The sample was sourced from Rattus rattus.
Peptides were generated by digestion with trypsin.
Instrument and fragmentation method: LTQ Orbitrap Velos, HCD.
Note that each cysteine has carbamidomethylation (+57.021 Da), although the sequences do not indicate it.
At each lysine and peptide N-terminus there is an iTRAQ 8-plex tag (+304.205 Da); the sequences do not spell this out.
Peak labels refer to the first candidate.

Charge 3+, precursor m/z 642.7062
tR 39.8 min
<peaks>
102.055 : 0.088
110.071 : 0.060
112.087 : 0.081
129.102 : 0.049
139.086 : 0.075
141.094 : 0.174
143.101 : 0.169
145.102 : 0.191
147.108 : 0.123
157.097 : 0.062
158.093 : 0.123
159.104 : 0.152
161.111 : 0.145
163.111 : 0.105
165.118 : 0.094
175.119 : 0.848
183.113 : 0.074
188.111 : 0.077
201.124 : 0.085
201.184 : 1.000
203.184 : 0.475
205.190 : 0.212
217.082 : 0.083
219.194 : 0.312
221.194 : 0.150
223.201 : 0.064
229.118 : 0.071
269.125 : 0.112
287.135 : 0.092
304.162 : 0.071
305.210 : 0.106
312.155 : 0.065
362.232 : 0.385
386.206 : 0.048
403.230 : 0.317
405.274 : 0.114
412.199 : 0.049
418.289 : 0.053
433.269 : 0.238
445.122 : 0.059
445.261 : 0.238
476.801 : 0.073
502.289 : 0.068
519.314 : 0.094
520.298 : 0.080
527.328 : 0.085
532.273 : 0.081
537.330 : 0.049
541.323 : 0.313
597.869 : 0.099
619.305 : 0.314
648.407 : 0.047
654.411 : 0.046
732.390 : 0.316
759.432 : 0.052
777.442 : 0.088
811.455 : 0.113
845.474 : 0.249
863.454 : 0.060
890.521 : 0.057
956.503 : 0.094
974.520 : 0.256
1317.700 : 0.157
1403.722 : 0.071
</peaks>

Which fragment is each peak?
{"y1+": 175.119, "y2+": 304.162, "y3+": 403.230, "y4+": 532.273, "y5+": 619.305, "y6+": 732.390, "y7+": 845.474, "y8+": 974.520, "b1+": 362.232, "b2+": 433.269, "b3+": 520.298, "b4++": 476.801, "b5++": 541.323, "b6++": 597.869, "b7++": 654.411, "y1-NH3+": 158.093, "y2-NH3+": 287.135, "y3-NH3+": 386.206, "y8-H2O+": 956.503, "b3-H2O+": 502.289, "a2+": 405.274, "int. LS-H2O": 183.113, "int. LS": 201.124, "int. SE": 217.082, "int. EV": 229.118, "imm(E)": 102.055, "imm(R-NH3)": 112.087, "tag ion": 305.210}

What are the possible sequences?
GASKEILSEVER
Assignment confidence: 99%

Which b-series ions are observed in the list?
b1, b2, b3, b4, b5, b6 and b7.